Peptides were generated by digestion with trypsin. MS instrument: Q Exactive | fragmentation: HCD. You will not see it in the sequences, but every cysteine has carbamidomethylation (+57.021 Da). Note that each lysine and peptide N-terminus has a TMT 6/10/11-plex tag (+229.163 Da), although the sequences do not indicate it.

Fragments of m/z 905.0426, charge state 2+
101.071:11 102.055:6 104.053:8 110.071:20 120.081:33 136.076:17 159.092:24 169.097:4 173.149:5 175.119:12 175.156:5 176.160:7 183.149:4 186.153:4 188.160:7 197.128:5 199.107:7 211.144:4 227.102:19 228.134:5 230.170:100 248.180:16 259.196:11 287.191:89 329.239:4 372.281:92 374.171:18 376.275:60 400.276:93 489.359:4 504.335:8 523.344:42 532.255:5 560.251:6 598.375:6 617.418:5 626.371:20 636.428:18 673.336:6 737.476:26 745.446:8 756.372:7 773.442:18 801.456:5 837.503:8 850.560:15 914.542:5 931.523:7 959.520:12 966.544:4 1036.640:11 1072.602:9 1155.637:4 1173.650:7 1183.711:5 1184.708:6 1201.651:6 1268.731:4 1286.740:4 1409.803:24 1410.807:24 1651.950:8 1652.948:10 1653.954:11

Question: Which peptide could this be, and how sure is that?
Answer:
1. GIPEFWLTIFK	99%

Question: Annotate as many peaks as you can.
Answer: 376.275 (y1) | 523.344 (y2) | 636.428 (y3) | 737.476 (y4) | 850.560 (y5) | 1036.640 (y6) | 1183.711 (y7) | 1409.803 (y9) | 287.191 (b1) | 400.276 (b2) | 626.371 (b4) | 773.442 (b5) | 959.520 (b6) | 1072.602 (b7) | 1173.650 (b8) | 1286.740 (b9) | 1155.637 (b8-18) | 1268.731 (b9-18) | 259.196 (a1) | 372.281 (a2) | 598.375 (a4) | 745.446 (a5) | 931.523 (a6) | 183.149 (int IP-28) | 199.107 (int PE-28) | 211.144 (int IP) | 227.102 (int PE) | 374.171 (int PEF) | 560.251 (int PEFW) | 673.336 (int PEFWL) | 102.055 (imm E) | 120.081 (imm F) | 159.092 (imm W) | 230.170 (intact tag) | 1184.708 (y7 13C) | 1410.807 (y9 13C)